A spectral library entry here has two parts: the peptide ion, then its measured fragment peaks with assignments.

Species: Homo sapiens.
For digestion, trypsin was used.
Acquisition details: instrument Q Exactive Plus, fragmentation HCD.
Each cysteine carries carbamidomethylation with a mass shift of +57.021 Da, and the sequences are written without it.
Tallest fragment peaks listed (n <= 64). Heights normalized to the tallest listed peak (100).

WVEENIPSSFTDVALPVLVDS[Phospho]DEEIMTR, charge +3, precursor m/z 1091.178
120.081 31.9 immonium F
159.092 32.4 immonium W
167.081 8.2 internal PS-H2O
169.133 93.7 internal PV-CO
175.119 41.7 y1
183.149 8.8 internal IP-CO
185.092 12.3 internal PS
185.165 18.5 internal VL-CO
187.107 8.2
197.128 100.0 internal PV
211.144 10.7 internal IP
213.160 8.5 internal VL
217.081 9.2 internal TD
236.102 7.5
241.082 12.4 internal EE-H2O
241.133 13.2
244.093 9.9 internal EN
254.113 15.9 internal PSS-H2O
258.160 39.9 a2
259.092 12.7 internal EE
259.140 10.1 y2-NH3
272.124 9.0 internal PSS
276.166 29.8 y2
286.157 19.5 b2
310.212 51.8 internal LPV
355.124 17.3 internal EEN-H2O
373.135 21.2 internal EEN
381.287 7.4
390.179 7.9 y3-NH3
401.180 8.6
407.207 55.9 y3
409.281 9.2 internal PVLV
415.199 10.6 b3
419.193 7.6 internal PSSF
486.218 11.4 internal EENI
502.230 11.7
520.295 31.2 y4
544.240 7.9 b4
585.290 9.3
599.243 10.2
617.255 26.8
635.266 65.3 internal PSSFTD
641.257 8.4 b5-NH3
649.333 19.1 y5
658.284 14.5 b5
706.337 12.6
716.324 8.3
726.347 12.0
734.335 17.6
743.368 11.6 y13-H3PO4++
754.340 18.8 b6-NH3
760.364 9.2 y6-H2O
771.365 44.5 b6
778.376 35.7 y6
787.358 8.2
805.372 17.7
893.399 12.5 y7
918.454 7.5
962.423 26.6 y8-H3PO4
1060.402 8.7 y8
1077.450 50.0 y9-H3PO4
1176.520 30.3 y10-H3PO4
1289.605 20.3 y11-H3PO4
1485.724 47.6 y13-H3PO4
Confidence in the match: near certain, 99%

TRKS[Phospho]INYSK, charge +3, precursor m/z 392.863
102.055 11.1
107.049 3.8
110.072 13.7
112.087 18.0 immonium R-NH3
115.087 15.1
116.070 7.8
123.117 13.3
126.091 4.6
129.102 100.0 y1-H2O
130.086 62.1 y1-NH3
136.076 40.3 immonium Y
140.081 4.1
140.143 32.8
147.112 36.7 y1
149.023 10.1
153.102 12.9
155.118 20.6
157.108 19.4
175.119 25.5
180.112 6.7
181.097 8.3
183.149 10.5
199.107 4.0 y3++
211.143 9.1
220.123 4.1
226.154 10.2
232.147 4.5
234.145 30.8 y2
240.143 8.8 b2-H2O
241.129 15.6 b2-NH3
242.222 3.9
243.651 7.2
250.118 10.3
257.171 8.1
258.152 9.8 b2
268.138 8.6
268.176 4.0
270.218 19.9
270.685 21.4
277.168 4.0
285.166 22.2
285.200 5.7
294.181 7.9
297.178 4.5
310.665 3.9
312.947 19.1
313.160 9.4
315.690 3.9
319.189 8.5
319.942 8.0
346.185 12.3
386.253 26.6 b3
388.249 8.4
396.708 9.0
397.206 10.4 y3
399.247 6.7
409.236 4.7
410.704 13.8
410.835 9.4
455.270 12.4 b4-H3PO4
456.282 3.8
486.293 4.2
510.313 23.1
540.361 4.3
Confidence in the match: near certain, 98%